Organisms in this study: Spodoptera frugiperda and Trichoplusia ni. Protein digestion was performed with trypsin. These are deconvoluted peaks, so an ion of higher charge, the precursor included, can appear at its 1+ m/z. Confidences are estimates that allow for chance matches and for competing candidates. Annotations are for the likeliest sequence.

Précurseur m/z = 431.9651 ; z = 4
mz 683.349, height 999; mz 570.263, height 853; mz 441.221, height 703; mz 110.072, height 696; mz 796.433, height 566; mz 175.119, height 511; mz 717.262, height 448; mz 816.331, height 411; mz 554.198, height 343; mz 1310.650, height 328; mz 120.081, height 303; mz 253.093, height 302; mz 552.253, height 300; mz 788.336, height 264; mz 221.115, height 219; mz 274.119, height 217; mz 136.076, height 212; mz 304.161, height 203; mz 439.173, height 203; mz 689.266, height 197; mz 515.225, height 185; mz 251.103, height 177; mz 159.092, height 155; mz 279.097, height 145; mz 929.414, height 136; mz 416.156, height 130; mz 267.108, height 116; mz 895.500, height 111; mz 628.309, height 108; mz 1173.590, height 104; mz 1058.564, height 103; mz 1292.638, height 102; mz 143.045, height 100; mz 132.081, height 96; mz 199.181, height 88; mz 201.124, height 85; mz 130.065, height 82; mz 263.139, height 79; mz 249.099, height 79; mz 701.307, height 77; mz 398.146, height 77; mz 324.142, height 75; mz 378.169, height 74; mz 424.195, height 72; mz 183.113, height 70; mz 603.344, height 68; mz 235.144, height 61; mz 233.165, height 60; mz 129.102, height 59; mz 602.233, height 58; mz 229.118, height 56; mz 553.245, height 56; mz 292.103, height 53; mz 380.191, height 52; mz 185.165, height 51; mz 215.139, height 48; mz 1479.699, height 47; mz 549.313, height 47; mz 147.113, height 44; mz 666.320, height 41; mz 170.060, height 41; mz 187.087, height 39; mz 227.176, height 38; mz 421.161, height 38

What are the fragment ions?
175.119: y1 +R
304.161: y2 +E
441.221: y3 +H
221.115: y3^2+
570.263: y4 +E
683.349: y5 +L
796.433: y6 +L
895.500: y7 +V
1058.564: y8 +Y
1173.590: y9 +D
1310.650: y10 +H
229.118: b2 +ID
552.253: b4 +WH
929.414: b7 +DYV
424.195: y3-NH3
666.320: y5-NH3
1292.638: y10-H2O
1479.699: y11-NH3
201.124: a2
199.181: int(LL-CO)
227.176: int(LL)
235.144: int(YV-CO)
249.099: int(EH-H2O)
251.103: int(DY-CO)
253.093: int(HD)
263.139: int(YV)
267.108: int(EH)
279.097: int(DY)
378.169: int(DYV)
380.191: int(LEH)
416.156: int(HDY)
439.173: int(DWH)
515.225: int(HDYV)
554.198: int(DWHD)
602.233: int(WHDY)
110.072: imm H
136.076: imm Y
159.092: imm W

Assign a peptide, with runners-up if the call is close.
IDWHDYVLLEHER, probability 99%

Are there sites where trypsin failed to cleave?
Missed cleavages: none.

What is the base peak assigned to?
It is y5 at m/z 683.349: the last 5 residues (LEHER), charge 1+.